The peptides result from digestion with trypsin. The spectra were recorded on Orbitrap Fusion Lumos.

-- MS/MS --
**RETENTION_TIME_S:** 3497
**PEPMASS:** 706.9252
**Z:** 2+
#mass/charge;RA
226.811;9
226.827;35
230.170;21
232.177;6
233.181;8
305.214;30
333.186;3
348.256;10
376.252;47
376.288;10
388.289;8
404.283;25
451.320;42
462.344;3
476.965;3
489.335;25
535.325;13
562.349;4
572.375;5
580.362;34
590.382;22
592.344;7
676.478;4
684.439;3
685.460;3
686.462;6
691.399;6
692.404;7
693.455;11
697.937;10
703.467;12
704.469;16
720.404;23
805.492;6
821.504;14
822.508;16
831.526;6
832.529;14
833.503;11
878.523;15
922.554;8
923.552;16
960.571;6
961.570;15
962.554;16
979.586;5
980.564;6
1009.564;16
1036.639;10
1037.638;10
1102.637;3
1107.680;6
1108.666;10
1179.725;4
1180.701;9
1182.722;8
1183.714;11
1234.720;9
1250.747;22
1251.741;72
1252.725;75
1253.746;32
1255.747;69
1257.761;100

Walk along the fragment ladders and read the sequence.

The precursor ion at m/z 706.9252 carries charge 2+, so its neutral mass is 1411.836 Da.

For the y series, read from the C-terminus and start from water plus a proton (19.018):
y1 451.320: +432.302 = K(+304.21)
y2 580.362: +129.042 = E
y4 821.504: +241.142 = a gap that could be L/I + Q
y5 878.523: +57.019 = G
y6 1009.564: +131.041 = M
From the end of the y ladder to the whole peptide (MH+): 403.28 = V with the terminal +304.21

Here is the b series, read from the N-terminus and starting from a proton (1.007):
b1 404.283: +403.276 = V with the terminal +304.21
b2 535.325: +131.042 = M
b3 592.344: +57.019 = G
b4 720.404: +128.060 = Q
End of the b ladder to MH+ - H2O: 674.43 = an unread stretch

From b 720.404, y 580.362 and the neutral mass: 113.08 = L/I

The peptide assignment is [TMTpro]-VMGQIEK[TMTpro], for which the calculated mass is 1411.835 Da. Note that the steps do not separate L from I.

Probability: 0.99
Interpreted peaks: y1 451.32, y2 580.36, y4 821.50, y5 878.52, y6 1009.56, b1 404.28, b2 535.33, b3 592.34, b4 720.40, y2-H2O 562.35, a1 376.29, a4 692.40, tag ion 305.21
Likely interfering peptide: [TMTpro]-ALTLQEK[TMTpro] (2+), giving b2 489.34, b3 590.38, b4 703.47, b5 831.53, y5 922.55, b6 960.57